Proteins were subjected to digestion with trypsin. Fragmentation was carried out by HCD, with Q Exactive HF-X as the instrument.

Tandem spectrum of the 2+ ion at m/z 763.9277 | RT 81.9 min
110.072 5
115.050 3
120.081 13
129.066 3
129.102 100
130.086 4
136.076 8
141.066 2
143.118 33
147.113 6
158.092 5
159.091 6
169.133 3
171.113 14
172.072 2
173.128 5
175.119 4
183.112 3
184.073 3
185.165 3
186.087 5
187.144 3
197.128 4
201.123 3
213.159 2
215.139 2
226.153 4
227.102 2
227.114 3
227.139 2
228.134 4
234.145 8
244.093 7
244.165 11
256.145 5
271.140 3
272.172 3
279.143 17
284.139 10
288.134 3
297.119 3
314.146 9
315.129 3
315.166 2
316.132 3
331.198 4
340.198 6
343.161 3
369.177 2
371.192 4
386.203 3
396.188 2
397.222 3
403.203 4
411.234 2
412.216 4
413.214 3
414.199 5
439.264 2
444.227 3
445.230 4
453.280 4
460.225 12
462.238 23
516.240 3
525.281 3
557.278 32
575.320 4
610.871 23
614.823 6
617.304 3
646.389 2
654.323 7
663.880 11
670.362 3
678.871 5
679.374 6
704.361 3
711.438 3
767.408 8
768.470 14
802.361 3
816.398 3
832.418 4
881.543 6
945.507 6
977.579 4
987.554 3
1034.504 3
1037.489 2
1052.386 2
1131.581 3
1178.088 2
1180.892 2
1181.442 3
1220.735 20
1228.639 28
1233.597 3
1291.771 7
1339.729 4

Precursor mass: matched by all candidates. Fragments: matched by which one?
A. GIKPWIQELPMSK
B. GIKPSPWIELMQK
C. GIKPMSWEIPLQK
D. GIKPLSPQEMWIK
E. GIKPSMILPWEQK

(A)
b and y ions matched to peaks: 12 for A, 6 for B, 6 for C, 6 for D and 6 for E.

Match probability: 0.99
Marked peaks: 147.113 -> y1+; 234.145 -> y2+; 462.238 -> y4+; 575.320 -> y5+; 704.361 -> y6+; 832.418 -> y7+; 945.507 -> y8+; 1131.581 -> y9+; 1228.639 -> y10+; 614.823 -> y10++; 678.871 -> y11++; 171.113 -> b2+; 129.102 -> y1-H2O+; 130.086 -> y1-NH3+; 444.227 -> y4-H2O+; 670.362 -> y11-NH3++; 143.118 -> a2+; 316.132 -> int. PMS; 371.192 -> int. IQE; 397.222 -> int. PWI; 525.281 -> int. PWIQ; 654.323 -> int. PWIQE; 767.408 -> int. PWIQEL; 159.091 -> W immonium; 679.374 -> y11++ iso1